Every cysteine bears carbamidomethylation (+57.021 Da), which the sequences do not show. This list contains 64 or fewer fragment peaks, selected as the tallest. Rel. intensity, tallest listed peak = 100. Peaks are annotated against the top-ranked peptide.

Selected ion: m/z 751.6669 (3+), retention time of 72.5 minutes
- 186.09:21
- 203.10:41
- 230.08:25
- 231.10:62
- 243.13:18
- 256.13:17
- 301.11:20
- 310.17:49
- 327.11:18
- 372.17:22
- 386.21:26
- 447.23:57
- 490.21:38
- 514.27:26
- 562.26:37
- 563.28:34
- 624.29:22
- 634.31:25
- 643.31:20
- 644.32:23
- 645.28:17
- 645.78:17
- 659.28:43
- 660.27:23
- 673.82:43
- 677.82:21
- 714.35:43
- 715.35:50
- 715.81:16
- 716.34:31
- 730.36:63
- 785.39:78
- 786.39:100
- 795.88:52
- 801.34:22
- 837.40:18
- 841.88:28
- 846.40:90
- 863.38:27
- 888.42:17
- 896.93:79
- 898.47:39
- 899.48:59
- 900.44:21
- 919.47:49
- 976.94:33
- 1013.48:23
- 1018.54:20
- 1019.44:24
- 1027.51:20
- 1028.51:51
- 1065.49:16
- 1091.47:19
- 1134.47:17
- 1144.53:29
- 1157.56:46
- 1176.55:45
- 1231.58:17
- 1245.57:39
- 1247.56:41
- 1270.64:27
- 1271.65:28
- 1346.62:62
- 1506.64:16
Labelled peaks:
186.09 → b_3
230.08 → GGD internal
301.11 → b_4
310.17 → y_2
447.23 → y_3
562.26 → y_4
624.29 → y_10^2+
659.28 → y_5-H2O
660.27 → y_5-NH3
673.82 → y_11^2+
730.36 → y_12^2+
795.88 → y_13^2+
837.40 → y_14-H2O^2+
846.40 → y_14^2+
888.42 → y_15-NH3^2+
896.93 → y_15^2+
976.94 → y_16^2+
1019.44 → y_8
1091.47 → y_19^2+
1134.47 → y_9
1247.56 → y_10
1346.62 → y_11
Sequence: AGGDCTTMLVLDREGDDHYK (confidence 99%)
Modifications: only the fixed ones
Elemental formula: C92H145N27O35S2
Precursor error: -2.2 ppm
Intensity explained: 38%
Backbone bonds with an ion: 14 of 19
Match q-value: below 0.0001
From protein: SLC9A3R1 (MEDL_3036, A0A8S3PUB7)
Residues: 266-285
Taxon: Mytilus edulis
Precursor neutral mass: 2251.979 Da

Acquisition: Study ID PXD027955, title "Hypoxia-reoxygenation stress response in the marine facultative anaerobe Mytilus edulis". This one is from Mytilus edulis. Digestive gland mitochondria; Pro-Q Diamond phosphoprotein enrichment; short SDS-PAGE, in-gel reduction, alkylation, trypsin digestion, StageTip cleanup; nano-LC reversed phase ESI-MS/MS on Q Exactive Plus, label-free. Recorded for this sample: material: digestive gland mitochondria; extract: phosphoprotein enrichment; treatment: hypoxia-reoxygenation (10 min anoxia, 15 min reoxygenation). Protease: trypsin.